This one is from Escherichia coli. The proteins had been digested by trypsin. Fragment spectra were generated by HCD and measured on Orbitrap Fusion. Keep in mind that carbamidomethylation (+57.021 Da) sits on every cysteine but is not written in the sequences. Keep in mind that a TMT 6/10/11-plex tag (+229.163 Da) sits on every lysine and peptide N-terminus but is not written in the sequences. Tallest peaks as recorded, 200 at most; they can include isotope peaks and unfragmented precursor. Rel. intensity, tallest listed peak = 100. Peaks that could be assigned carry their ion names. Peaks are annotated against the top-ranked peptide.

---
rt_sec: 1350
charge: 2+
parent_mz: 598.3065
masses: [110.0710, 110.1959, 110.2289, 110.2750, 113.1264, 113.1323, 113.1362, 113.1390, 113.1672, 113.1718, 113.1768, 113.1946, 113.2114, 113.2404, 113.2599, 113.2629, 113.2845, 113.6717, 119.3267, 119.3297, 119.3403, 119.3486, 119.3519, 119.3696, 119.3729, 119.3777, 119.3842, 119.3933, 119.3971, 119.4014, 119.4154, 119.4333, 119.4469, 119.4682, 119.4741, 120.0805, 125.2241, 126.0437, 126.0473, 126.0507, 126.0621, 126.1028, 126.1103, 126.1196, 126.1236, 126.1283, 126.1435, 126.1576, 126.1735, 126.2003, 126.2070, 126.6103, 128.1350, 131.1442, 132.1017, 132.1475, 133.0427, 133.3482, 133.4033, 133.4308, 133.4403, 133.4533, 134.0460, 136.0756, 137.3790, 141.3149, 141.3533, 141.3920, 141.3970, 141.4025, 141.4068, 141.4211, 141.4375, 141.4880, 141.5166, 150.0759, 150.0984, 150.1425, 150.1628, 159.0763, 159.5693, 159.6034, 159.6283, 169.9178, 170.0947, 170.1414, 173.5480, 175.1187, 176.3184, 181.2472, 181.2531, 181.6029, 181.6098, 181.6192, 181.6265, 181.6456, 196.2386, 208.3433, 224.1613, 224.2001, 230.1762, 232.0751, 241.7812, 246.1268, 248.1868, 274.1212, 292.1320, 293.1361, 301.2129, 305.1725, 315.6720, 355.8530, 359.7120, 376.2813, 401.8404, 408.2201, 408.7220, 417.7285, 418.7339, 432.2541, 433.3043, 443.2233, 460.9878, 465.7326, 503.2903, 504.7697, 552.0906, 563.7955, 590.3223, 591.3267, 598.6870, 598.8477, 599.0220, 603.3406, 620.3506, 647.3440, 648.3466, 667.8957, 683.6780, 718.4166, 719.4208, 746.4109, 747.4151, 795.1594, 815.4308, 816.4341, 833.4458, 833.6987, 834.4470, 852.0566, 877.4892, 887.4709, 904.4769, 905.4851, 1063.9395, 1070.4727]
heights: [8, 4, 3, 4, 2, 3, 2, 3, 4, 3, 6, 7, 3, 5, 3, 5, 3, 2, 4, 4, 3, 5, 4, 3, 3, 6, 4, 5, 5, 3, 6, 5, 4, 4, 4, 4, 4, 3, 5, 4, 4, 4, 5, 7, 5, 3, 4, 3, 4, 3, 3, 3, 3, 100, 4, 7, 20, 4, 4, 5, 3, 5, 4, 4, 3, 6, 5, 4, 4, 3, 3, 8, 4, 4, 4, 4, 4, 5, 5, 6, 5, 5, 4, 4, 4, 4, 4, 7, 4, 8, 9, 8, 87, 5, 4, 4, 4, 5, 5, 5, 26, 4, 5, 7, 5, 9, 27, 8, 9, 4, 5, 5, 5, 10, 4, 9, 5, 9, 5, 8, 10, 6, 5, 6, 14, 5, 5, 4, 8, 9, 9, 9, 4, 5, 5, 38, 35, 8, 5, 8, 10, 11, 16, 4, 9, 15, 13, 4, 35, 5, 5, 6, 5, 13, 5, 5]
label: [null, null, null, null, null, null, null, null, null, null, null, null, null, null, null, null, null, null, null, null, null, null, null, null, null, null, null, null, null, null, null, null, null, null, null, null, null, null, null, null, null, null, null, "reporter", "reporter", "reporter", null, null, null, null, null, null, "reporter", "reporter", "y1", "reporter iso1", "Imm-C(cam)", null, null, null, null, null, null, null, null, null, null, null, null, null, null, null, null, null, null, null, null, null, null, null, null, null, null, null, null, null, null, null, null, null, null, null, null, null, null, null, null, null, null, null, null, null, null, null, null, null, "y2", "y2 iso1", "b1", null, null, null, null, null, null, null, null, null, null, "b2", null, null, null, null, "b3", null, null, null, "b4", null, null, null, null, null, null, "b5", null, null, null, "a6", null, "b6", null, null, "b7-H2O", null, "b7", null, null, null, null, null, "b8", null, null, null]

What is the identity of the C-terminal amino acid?
Leucine or isoleucine, symbol L/I.

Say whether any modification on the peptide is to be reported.
No.

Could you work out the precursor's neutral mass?
Neutral mass: 1194.598 Da; formula: (m/z − 1.00728) × 2.

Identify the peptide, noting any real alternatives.
AMASGVSACL, 99%

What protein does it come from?
3-oxoacyl-[acyl-carrier-protein] synthase 1 (fabB, P0A953), residues 137 to 146.

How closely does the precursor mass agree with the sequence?
With a calculated m/z of 598.3043, the error comes to +3.7 ppm.

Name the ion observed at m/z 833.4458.
mz=833.4458; ion=b7; description=the first 7 residues (AMASGVS), charge 1+